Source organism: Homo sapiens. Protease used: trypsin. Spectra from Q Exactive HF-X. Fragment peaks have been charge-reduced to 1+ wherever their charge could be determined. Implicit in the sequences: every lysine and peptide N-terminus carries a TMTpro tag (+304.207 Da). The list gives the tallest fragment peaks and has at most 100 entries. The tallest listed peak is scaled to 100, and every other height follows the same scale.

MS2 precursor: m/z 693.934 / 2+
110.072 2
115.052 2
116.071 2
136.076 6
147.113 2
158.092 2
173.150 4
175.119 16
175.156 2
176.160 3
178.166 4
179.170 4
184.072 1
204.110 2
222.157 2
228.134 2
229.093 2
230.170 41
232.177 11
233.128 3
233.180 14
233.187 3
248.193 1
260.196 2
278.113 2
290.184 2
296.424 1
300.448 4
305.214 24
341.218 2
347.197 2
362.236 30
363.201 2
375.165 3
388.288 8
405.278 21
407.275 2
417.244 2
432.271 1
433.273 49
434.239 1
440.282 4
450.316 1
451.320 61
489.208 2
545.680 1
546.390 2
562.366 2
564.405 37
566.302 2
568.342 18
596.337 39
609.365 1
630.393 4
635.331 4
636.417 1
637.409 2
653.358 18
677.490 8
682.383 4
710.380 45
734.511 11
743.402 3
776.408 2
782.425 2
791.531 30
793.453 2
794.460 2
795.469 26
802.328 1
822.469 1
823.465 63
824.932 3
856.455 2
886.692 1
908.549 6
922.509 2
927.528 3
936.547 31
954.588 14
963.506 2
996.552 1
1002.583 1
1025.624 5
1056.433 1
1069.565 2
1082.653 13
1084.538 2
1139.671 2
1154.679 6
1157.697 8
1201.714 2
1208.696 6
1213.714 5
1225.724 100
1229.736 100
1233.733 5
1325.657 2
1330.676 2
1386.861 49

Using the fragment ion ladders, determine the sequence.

Precursor at m/z 693.934 and 2+, hence neutral mass 1385.853 Da.

From the C-terminus, the y series, with water plus one proton (19.018) as its origin:
y1 451.320: +432.302 = K(+304.21)
y2 564.405: +113.085 = L/I
y3 677.490: +113.085 = L/I
y4 734.511: +57.021 = G
y5 791.531: +57.020 = G
y6 954.588: +163.057 = Y
y7 1025.624: +71.036 = A
Intact peptide (MH+) less the final y ion: 361.24 = G with the terminal +304.21

The b ions, taken from the N-terminus, build up from a proton (1.007):
b1 362.236: +361.229 = G with the terminal +304.21
b2 433.273: +71.037 = A
b3 596.337: +163.064 = Y
b4 653.358: +57.021 = G
b5 710.380: +57.022 = G
b6 823.465: +113.085 = L/I
b7 936.547: +113.082 = L/I
Last b -> MH+ - H2O (whole peptide): 432.30 = K(+304.21)

Match: GAYGGLLK, calculated mass 1385.853 Da. The ladders do not distinguish L from I.

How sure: almost certain
Fragment matches: Y immonium at 136.08, int GGL at 228.13, int YGG at 278.11, tag ion at 305.21, int GGLL at 341.22, b1 at 362.24, a2 at 405.28, b2 at 433.27, y1 at 451.32, y2-H2O at 546.39, y2 at 564.41, a3 at 568.34, b3 at 596.34, b4 at 653.36, y3 at 677.49, a5 at 682.38, b5 at 710.38, y4 at 734.51, y5 at 791.53, a6 at 795.47, b6 at 823.47, a7 at 908.55, b7 at 936.55, y6 at 954.59, y7 at 1025.62, parent at 1386.86